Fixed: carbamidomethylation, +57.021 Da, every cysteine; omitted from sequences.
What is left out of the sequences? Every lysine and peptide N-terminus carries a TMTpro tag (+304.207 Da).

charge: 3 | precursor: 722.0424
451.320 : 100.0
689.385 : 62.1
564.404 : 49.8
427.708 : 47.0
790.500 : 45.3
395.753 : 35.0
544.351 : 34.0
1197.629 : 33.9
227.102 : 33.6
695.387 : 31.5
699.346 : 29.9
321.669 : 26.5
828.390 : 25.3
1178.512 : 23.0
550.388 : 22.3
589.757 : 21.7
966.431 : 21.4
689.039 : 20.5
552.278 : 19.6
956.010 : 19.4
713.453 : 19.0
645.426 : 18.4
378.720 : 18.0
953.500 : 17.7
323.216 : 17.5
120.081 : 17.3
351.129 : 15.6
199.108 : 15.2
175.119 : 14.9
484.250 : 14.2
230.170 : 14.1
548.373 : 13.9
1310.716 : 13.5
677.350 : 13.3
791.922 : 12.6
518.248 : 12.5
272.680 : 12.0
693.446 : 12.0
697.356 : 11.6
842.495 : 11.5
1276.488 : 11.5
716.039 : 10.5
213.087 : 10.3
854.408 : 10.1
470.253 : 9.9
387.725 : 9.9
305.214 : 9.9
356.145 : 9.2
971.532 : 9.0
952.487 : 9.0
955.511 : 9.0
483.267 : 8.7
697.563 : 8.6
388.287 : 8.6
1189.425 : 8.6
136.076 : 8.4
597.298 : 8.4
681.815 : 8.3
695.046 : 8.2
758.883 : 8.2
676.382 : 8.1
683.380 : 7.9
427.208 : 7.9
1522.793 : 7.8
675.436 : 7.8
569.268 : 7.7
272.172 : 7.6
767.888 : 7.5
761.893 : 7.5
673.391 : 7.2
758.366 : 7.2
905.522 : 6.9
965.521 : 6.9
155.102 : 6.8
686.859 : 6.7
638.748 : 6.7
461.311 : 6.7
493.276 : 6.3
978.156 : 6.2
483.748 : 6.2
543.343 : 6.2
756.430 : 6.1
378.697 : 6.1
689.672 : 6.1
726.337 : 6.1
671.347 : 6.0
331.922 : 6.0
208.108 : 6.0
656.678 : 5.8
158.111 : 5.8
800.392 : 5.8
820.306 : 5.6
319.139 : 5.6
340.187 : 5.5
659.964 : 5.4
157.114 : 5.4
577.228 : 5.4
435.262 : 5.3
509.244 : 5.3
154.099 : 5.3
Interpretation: RT[Phospho]PDLPEEEYVK
How sure: 99%
Elemental formula: C81[13C]14H153N18[15N]4O32P | Calculated mass: 2163.1110 Da | Backbone bonds with an ion: 9 of 11 | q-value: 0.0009
Fragment matches:
451.320	y1
550.388	y2
713.453	y3
842.495	y4
971.532	y5
1197.629	y7
1310.716	y8
1522.793	y10
761.893	y10 2+
461.311	b1
321.669	b2 2+
854.408	b4
427.708	b4 2+
484.250	b5 2+
597.298	b7 2+
726.337	b9 2+
544.351	b2-H3PO4
272.680	b2-H3PO4 2+
756.430	b4-H3PO4
378.720	b4-H3PO4 2+
435.262	b5-H3PO4 2+
677.350	b9-H3PO4 2+
758.883	b10-H3PO4 2+
689.385	prec-H3PO4 3+
716.039	prec-H2O 3+
340.187	internal-LPE
356.145	internal-PEE
136.076	imm(Y)
305.214	intact tag

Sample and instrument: The sample comes from Homo sapiens. The protease used was trypsin. Instrument = Orbitrap Ascend; fragmentation = HCD.